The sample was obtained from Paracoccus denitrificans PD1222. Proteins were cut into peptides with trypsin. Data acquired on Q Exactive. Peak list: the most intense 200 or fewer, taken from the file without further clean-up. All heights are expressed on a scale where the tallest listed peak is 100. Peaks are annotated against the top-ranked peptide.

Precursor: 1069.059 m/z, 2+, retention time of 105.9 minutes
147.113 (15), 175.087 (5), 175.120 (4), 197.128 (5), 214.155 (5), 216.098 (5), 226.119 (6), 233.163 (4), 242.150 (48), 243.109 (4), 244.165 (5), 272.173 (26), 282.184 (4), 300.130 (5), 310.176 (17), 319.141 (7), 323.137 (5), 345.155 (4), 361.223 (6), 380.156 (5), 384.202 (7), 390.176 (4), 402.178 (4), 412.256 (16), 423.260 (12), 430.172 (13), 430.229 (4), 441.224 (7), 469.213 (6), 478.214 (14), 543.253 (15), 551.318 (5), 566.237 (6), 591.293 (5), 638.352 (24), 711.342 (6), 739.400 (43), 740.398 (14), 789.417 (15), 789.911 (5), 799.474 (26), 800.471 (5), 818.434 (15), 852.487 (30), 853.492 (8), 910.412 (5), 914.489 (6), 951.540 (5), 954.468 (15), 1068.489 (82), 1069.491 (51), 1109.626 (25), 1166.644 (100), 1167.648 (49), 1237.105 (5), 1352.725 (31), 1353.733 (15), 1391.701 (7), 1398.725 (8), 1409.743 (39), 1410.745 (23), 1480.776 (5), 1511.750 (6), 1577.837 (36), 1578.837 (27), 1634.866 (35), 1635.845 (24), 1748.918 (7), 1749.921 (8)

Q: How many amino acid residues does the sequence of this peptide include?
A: Residue count: 21.

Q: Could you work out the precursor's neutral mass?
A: 2136.103 Da, found by subtracting 1.00728 from the m/z and multiplying the difference by 2.

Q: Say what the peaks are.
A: y1 (147.113), a3 (214.155), SQ internal (216.098), GPA internal (226.119), b3 (242.150), y2 (310.176), FNG internal (319.141), WGGT internal (402.178), y3 (423.260), ITSQ internal (430.229), b6-NH3 (543.253), y4 (551.318), y5 (638.352), b8-NH3 (711.342), y6 (739.400), y6 iso1 (740.398), y15²⁺ (789.417), y7 (852.487), y7 iso1 (853.492), y8 (951.540), y10 (1109.626), y11 (1166.644), y11 iso1 (1167.648), y12 (1352.725), y12 iso1 (1353.733), b15 (1398.725), y13 (1409.743), y13 iso1 (1410.745), y14 (1480.776), y15 (1577.837), y15 iso1 (1578.837), y16 (1634.866), y17 (1748.918), y17 iso1 (1749.921)

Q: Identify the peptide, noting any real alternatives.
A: GAIFNGPAGWGGTVITSQLYK
Confidence: confident

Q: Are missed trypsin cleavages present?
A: There are none.